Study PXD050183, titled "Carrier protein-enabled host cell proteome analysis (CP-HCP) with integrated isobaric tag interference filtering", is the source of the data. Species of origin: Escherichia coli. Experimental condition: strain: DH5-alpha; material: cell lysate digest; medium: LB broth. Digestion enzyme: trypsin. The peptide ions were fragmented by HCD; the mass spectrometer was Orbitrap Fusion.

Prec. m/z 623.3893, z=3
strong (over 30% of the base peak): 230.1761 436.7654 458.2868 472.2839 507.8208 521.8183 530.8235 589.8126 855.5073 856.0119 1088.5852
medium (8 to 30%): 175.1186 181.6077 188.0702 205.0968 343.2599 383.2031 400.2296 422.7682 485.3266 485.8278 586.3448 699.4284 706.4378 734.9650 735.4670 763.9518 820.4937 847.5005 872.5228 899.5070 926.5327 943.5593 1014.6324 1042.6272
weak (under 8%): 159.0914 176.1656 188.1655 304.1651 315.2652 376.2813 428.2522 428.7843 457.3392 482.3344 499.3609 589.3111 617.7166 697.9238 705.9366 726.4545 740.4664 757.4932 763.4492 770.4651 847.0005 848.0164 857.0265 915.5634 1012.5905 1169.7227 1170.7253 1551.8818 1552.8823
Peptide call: [TMT6plex]-LDQLAEIVK[TMT6plex]PQR
ID confidence: 99%
Alternative assignments: none in contention
Mods: a TMT 6/10/11-plex tag on the N-terminus and a TMT 6/10/11-plex tag on K9; Calculated mass: 1867.1297 Da; Error: +8.8 ppm; Bonds covered: 10 of 11; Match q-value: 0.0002; Precursor neutral mass: 1867.146 Da; Residues whose order the peaks leave open: P10-Q11
Interpreted peaks: 175.1186 = y1; 400.2296 = y3; 757.4932 = y4; 428.7843 = y5^2+; 485.3266 = y6^2+; 1169.7227 = y8; 705.9366 = y10^2+; 763.4492 = y11^2+; 343.2599 = b1; 458.2868 = b2; 586.3448 = b3; 699.4284 = b4; 770.4651 = b5; 899.5070 = b6; 1012.5905 = b7; 734.9650 = b9^2+; 383.2031 = y3-NH3; 740.4664 = y4-NH3; 726.4545 = b9-NH3^2+; 315.2652 = a1; 617.7166 = p-NH3^3+; 485.8278 = y6^2+ 13C; 706.4378 = y10^2+ 13C; 1170.7253 = y8 13C